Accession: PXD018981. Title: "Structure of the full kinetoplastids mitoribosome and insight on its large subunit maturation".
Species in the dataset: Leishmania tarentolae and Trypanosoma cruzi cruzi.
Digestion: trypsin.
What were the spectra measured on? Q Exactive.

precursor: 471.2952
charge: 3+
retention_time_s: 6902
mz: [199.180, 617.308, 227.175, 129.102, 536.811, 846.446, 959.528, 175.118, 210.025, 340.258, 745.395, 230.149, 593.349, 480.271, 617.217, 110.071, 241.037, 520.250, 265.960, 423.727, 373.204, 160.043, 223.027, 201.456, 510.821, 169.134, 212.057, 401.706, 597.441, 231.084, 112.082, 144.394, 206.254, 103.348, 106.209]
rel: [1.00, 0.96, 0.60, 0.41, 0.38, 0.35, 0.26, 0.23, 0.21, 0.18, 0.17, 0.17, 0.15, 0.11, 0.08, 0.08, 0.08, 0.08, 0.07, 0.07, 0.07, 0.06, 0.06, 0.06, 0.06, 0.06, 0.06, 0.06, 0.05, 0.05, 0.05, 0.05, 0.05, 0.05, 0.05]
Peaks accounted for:
175.118	y1 +R
520.250	y4 +VMD
617.308	y5 +P
745.395	y6 +K
373.204	y6++
846.446	y7 +T
423.727	y7++
959.528	y8 +L
480.271	y8++
536.811	y9++ +L
593.349	y10++ +L
227.175	b2 +LL
340.258	b3 +L
199.180	a2
230.149	TK internal
Proposed sequence: LLLLLTKPVMDR (prob. 99%)
Theoretical neutral mass: 1410.8632 Da
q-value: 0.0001
Order taken from the database: V9-D11